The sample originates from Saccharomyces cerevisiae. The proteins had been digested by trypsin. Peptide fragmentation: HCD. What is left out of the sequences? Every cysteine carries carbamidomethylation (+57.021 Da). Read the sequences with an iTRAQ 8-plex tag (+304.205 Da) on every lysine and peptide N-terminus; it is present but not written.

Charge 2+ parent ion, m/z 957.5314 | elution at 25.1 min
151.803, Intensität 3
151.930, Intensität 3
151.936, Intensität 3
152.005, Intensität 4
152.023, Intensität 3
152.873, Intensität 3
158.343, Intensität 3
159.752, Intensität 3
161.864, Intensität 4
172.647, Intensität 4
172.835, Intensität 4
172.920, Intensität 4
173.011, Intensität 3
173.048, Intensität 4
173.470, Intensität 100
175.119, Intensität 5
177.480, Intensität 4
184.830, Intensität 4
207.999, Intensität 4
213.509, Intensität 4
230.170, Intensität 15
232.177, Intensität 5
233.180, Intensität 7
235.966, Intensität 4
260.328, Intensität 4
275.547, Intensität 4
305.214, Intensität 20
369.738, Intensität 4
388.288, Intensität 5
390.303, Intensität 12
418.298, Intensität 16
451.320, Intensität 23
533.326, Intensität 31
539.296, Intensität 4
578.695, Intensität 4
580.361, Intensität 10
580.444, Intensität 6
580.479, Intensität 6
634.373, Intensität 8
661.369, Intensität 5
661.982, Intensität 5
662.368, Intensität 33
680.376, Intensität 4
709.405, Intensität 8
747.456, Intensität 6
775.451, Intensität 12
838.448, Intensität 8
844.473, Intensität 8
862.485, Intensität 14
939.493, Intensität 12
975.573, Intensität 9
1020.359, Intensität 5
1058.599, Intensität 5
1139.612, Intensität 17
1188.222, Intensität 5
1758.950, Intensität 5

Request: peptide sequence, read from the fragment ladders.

With a charge of 2+, the precursor at m/z 957.5314 amounts to 1913.048 Da as a neutral molecule.

The y series goes from the C-terminus, and its starting value is water plus a proton (19.018):
y1 451.320: +432.302 = K(+304.21)
y2 580.361: +129.041 = E
y3 709.405: +129.044 = E
y4 838.448: +129.043 = E
y5 939.493: +101.045 = T
y7 1139.612: +200.119 = a gap (could be L/I + S, or T + V, in either order)
Subtracting the last y ion from MH+: 774.44 = an unresolved gap

b ions, from the N-terminus, starting at a proton (1.007):
b1 418.298: +417.291 = L/I with the terminal +304.21
b2 533.326: +115.028 = D
b3 662.368: +129.042 = E
b4 775.451: +113.083 = L/I
b5 862.485: +87.034 = S
b6 975.573: +113.088 = L/I

For the matched peptide, LDEISLTEEEK, the calculated mass is 1913.045 Da. The ladders do not distinguish L from I.

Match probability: 99%
Assigned peaks:
ion	m/z
tag ion	305.214
a1	390.303
b1	418.298
y1	451.320
b2	533.326
y2	580.361
a3	634.373
b3	662.368
y3	709.405
a4	747.456
b4	775.451
y4	838.448
b5-18	844.473
b5	862.485
y5	939.493
b6	975.573
b7-18	1058.599
y7	1139.612